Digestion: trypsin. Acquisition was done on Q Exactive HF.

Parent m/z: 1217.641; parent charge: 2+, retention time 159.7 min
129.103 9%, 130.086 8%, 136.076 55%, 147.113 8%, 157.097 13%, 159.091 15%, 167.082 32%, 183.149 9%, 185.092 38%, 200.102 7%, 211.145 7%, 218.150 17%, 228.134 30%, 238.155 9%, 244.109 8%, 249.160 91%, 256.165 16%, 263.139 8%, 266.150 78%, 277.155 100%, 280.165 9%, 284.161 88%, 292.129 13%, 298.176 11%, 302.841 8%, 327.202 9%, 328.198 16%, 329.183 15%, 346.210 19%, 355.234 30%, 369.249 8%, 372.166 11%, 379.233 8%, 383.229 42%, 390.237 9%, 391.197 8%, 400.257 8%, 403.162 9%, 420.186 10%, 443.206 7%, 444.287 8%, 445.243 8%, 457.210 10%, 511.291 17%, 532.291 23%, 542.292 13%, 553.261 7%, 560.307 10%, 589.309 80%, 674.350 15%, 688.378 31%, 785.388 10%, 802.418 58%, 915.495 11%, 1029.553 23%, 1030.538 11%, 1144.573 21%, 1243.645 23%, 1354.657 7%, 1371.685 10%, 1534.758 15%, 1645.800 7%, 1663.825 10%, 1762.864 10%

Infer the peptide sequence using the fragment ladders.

Given a precursor m/z of 1217.641 and a charge of 2+, the neutral mass equals 2433.267 Da.

From the C-terminus, the y series, with water plus one proton (19.018) as its origin:
y1 147.113: +128.095 = K
y2 218.150: +71.037 = A
y3 346.210: +128.060 = Q
y4 532.291: +186.081 = W
y5 589.309: +57.018 = G
y6 688.378: +99.069 = V
y7 802.418: +114.040 = N
y8 915.495: +113.077 = L/I
y9 1029.553: +114.058 = N
y10 1144.573: +115.020 = D
y11 1243.645: +99.072 = V
y12 1371.685: +128.040 = Q
y13 1534.758: +163.073 = Y
Step from the last y ion to MH+: 899.52 = residues left unassigned

b series, N-terminal residue first, counted from a proton (1.007):
b2 277.155: +276.148 = a gap that could be L/I + Y
b3 390.237: +113.082 = L/I

Between the cleavages of b 390.237 and y 1534.758, by the precursor mass: 510.29 = residues left unassigned

From these steps alone: <gap 276.148>L<gap 510.29>YQVDNLNVGWQAK. Leu and Ile weigh the same, so both are written L.

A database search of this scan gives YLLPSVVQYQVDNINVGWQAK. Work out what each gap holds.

Gap 276.148 -> YL (276.147)
Gap 510.29 -> PSVVQ (510.280)
Its calculated mass is 2433.269 Da, and the precursor gives 2433.267.

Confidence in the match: 0.99
Annotated peaks: 129.103 is y1-H2O | 130.086 is y1-NH3 | 136.076 is Y immonium | 147.113 is y1 | 157.097 is internal VG | 159.091 is W immonium | 167.082 is internal PS-H2O | 183.149 is internal LP-CO | 185.092 is internal PS | 200.102 is internal QA | 211.145 is internal LP | 218.150 is y2 | 228.134 is internal VQ | 244.109 is internal GW | 249.160 is a2 | 266.150 is internal PSV-H2O | 277.155 is b2 | 280.165 is internal LPS-H2O | 284.161 is internal PSV | 292.129 is internal QY | 298.176 is internal LPS | 327.202 is internal VVQ | 328.198 is y3-H2O | 329.183 is y3-NH3 | 346.210 is y3 | 372.166 is internal GWQ | 383.229 is internal PSVV | 390.237 is b3 | 391.197 is internal VQY | 420.186 is internal QYQ | 443.206 is internal GWQA | 511.291 is internal PSVVQ | 532.291 is y4 | 589.309 is y5 | 674.350 is internal PSVVQY | 688.378 is y6 | 785.388 is y7-NH3 | 802.418 is y7 | 915.495 is y8 | 1029.553 is y9 | 1144.573 is y10 | 1243.645 is y11 | 1354.657 is y12-NH3 | 1371.685 is y12 | 1534.758 is y13 | 1645.800 is y14-NH3